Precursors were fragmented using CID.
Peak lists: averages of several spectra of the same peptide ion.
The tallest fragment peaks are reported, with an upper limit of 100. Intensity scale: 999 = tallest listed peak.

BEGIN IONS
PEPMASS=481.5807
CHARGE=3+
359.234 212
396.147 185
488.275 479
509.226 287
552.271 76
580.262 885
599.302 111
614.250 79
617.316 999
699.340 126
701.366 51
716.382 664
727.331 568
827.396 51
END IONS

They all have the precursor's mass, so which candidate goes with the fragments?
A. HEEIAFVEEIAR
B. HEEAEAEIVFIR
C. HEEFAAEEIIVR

A = HEEIAFVEEIAR. Matched b and y ion counts: 8 for A, 1 for B and 2 for C.

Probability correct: 0.99
Annotation: 359.234 y3 | 488.275 y4 | 617.316 y5 | 716.382 y6 | 396.147 b3 | 509.226 b4 | 580.262 b5 | 727.331 b6 | 552.271 a5 | 699.340 a6